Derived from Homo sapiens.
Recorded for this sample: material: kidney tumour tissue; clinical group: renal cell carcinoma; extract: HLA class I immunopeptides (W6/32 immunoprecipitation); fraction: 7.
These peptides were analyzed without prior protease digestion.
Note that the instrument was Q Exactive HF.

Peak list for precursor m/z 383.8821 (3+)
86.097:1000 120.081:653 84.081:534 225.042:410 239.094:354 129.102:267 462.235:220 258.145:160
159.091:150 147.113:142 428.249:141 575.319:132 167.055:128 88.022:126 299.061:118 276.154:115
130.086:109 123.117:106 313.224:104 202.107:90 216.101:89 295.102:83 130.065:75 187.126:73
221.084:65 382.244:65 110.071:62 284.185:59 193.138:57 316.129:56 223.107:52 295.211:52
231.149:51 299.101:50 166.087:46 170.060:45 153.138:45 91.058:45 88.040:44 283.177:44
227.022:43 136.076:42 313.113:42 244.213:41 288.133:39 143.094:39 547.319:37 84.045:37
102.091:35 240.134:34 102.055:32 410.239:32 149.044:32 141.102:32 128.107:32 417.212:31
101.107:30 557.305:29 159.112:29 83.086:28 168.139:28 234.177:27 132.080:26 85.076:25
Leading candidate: KALDFLWEK [0.99]
Chemical formula: C56H84N12O14
Error: +1.3 ppm
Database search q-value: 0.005
Protein match: ER degradation-enhancing alpha-mannosidase-like protein 3 (EDEM3, Q9BZQ6)
Location: 254-262
Observed mass: 1148.624 Da
Ions assigned: 84.045 is immonium E-18 | 84.081 is immonium K-17 | 86.097 is immonium L/I | 88.040 is immonium D | 101.107 is a1 | 102.055 is immonium E | 120.081 is immonium F | 129.102 is y1-18 | 130.086 is y1-17 | 147.113 is y1 | 159.091 is immonium W | 223.107 is y3-17^2+ | 258.145 is y2-18 | 276.154 is y2 | 288.133 is int. WE-28 | 295.211 is b3-18 | 313.224 is b3 | 316.129 is int. WE | 410.239 is b4-18 | 428.249 is b4 | 462.235 is y3 | 547.319 is a5 | 557.305 is b5-18 | 575.319 is b5